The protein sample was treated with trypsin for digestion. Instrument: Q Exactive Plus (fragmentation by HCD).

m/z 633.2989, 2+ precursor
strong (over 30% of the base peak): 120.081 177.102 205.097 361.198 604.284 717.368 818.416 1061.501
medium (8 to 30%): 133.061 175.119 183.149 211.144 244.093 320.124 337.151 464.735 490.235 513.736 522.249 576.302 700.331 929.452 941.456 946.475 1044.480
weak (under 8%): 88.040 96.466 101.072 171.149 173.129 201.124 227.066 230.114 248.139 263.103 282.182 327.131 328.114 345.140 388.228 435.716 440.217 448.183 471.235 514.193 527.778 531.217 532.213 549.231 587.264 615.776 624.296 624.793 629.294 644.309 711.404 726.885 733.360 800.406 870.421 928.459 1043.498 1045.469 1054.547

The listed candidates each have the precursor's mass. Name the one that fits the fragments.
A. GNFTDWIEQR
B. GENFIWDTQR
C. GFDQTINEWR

C, which is GFDQTINEWR. Matched ions (b and y): 1 for A, 3 for B and 11 for C.

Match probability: 99%
Peak annotations: 177.102: a2; 818.416: y6; 604.284: y4; 205.097: b2; 717.368: y5; 120.081: immonium F; 1061.501: y8; 361.198: y2; 244.093: internal DQ; 175.119: y1; 320.124: b3; 946.475: y7; 929.452: y7-NH3; 464.735: y7-H2O 2+; 1044.480: y8-NH3; 522.249: y8-H2O 2+; 101.072: immonium Q; 549.231: b5; 345.140: internal DQT; 1043.498: y8-H2O; 263.103: internal FD; 624.793: parent-H2O 2+ M+1; 800.406: y6-H2O; 327.131: internal DQT-H2O; 644.309: b6-H2O; 531.217: b5-H2O; 624.296: parent-H2O 2+; 230.114: internal QT; 448.183: b4; 928.459: y7-H2O; 88.040: immonium D